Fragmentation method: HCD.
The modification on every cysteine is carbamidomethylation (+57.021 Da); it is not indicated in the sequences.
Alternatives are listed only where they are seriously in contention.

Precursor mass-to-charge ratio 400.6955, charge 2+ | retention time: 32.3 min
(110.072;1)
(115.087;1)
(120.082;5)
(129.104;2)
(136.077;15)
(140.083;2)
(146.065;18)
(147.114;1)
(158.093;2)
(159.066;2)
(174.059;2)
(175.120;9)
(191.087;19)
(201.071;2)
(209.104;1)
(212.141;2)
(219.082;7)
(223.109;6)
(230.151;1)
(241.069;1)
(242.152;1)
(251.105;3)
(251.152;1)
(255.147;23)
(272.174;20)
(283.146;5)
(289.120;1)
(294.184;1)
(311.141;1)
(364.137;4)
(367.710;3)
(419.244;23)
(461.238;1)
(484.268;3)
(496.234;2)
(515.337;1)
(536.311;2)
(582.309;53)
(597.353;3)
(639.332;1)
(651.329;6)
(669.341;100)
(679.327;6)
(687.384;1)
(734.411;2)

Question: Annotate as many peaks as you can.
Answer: [(175.12, "y1"), (272.17, "y2"), (419.24, "y3"), (582.31, "y4"), (669.34, "y5"), (219.08, "b2"), (158.09, "y1-17"), (255.15, "y2-17"), (283.15, "y4-17^2"), (651.33, "y5-18"), (201.07, "b2-18"), (364.14, "b3-18"), (191.09, "a2"), (223.11, "internal SY-28"), (251.11, "internal SY"), (311.14, "internal YF"), (120.08, "imm(F)"), (136.08, "imm(Y)")]

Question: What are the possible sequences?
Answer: MSYFPR
Confidence in the match: 99%

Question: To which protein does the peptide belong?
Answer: Macrophage-capping protein (CAPG, P40121), residues 107 to 112.

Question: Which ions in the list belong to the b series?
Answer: b2.